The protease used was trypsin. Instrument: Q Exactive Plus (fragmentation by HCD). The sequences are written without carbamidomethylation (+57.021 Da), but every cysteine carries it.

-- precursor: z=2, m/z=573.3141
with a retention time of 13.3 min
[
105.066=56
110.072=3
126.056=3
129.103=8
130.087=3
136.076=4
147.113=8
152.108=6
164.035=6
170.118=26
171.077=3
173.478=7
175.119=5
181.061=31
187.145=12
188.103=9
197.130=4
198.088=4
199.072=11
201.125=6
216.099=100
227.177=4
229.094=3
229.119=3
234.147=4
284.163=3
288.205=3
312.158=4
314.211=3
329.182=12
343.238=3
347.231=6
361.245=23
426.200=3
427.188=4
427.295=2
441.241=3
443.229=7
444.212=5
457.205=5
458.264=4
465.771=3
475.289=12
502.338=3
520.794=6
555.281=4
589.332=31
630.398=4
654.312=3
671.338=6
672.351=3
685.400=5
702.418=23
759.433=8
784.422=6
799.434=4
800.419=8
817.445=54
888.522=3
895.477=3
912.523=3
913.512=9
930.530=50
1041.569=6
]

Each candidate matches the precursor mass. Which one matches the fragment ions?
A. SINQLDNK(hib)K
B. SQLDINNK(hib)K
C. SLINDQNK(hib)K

B, peptide SQLDINNK(hib)K. b and y ions matched to peaks: 6 for A, 12 for B and 6 for C.

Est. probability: 0.90
What each peak is: 147.113 y(1)+, 361.245 y(2)+, 475.289 y(3)+, 589.332 y(4)+, 702.418 y(5)+, 817.445 y(6)+, 930.530 y(7)+, 465.771 y(7)++, 216.099 b(2)+, 329.182 b(3)+, 444.212 b(4)+, 671.338 b(6)+, 129.103 y(1)-H2O+, 130.087 y(1)-NH3+, 343.238 y(2)-H2O+, 458.264 y(3)-NH3+, 799.434 y(6)-H2O+, 800.419 y(6)-NH3+, 912.523 y(7)-H2O+, 1041.569 y(8)-NH3+, 520.794 y(8)-H2O++, 198.088 b(2)-H2O+, 199.072 b(2)-NH3+, 312.158 b(3)-NH3+, 426.200 b(4)-H2O+, 427.188 b(4)-NH3+, 654.312 b(6)-NH3+, 188.103 a(2)+, 201.125 int(LD-CO), 229.094 int(NN), 229.119 int(LD), 443.229 int(NNK(hib)), 457.205 int(DINN)